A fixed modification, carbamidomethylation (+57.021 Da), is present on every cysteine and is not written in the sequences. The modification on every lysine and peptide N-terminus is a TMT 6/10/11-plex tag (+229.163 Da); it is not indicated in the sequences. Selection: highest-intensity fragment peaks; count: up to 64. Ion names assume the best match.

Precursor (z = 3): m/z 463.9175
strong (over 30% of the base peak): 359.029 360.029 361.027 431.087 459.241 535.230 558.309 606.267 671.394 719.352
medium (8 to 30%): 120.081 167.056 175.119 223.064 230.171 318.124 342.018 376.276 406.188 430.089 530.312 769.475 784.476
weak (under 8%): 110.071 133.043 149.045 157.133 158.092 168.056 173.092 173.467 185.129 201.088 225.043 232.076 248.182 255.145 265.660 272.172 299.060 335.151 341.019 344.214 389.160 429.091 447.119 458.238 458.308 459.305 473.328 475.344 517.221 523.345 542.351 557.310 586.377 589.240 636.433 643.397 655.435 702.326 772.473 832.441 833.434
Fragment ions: 133.043 = imm(C(cam)); 157.133 = int LA-28; 158.092 = y1-17; 173.092 = int AE-28; 175.119 = y1; 185.129 = int LA; 201.088 = int AE; 230.171 = tag ion; 232.076 = int AC; 318.124 = y2-17; 335.151 = y2; 344.214 = b1; 389.160 = y3-17; 406.188 = y3; 458.238 = precursor-17^3; 459.241 = b2; 517.221 = y4-18; 530.312 = a3; 535.230 = y4; 558.309 = b3; 589.240 = y5-17; 606.267 = y5; 643.397 = a4; 671.394 = b4; 702.326 = y6-17; 719.352 = y6; 784.476 = b5; 832.441 = y7
Sequences that fit:
1. NDVILAEACR [0.99]
Formula: C55[13C]4H101N16[15N]O19S | Calculated mass: 1388.7285 Da | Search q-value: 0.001 | Precursor neutral mass: 1388.731 Da

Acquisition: Biological source: Chlamydomonas reinhardtii. Peptides were generated by digestion with trypsin. Spectra were acquired by HCD fragmentation; the instrument was Orbitrap Fusion.